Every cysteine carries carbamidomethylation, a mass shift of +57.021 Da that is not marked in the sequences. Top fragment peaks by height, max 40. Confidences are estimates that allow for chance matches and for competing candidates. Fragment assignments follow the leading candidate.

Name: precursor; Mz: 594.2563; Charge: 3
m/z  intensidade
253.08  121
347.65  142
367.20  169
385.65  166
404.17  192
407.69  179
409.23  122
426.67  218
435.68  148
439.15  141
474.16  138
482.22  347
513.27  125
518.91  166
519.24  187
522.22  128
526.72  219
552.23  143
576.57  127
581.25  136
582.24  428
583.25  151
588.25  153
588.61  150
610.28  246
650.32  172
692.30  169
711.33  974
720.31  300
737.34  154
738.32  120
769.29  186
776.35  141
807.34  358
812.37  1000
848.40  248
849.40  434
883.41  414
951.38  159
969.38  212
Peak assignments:
* 367.20 = y3
* 482.22 = y4
* 610.28 = y5
* 711.33 = y6
* 812.37 = y7
* 883.41 = y8
* 522.22 = y9 2+
* 439.15 = b4
* 552.23 = b5
* 738.32 = b6
* 969.38 = b8
* 347.65 = y6-NH3 2+
* 720.31 = b6-H2O
* 951.38 = b8-H2O
* 526.72 = b9-H2O 2+
* 588.25 = parent-H2O 3+
Rank 1: EDGHLWCATTQDYGK (99%)
Mods: only the fixed ones | Molecular formula: C76H109N21O27S | Monoisotopic mass: 1779.7522 Da | Precursor error: -2.9 ppm | Cleavages seen: 9 of 14 | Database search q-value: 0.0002 | From protein: C-type mannose receptor 2 (MRC2, Q9UBG0) | Residues: 207-221 | Observed mass: 1779.747 Da

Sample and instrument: Sample: Homo sapiens. The sample: material: esophagogastric junction tissue. Cleavage enzyme: trypsin. Instrument used: autoflex.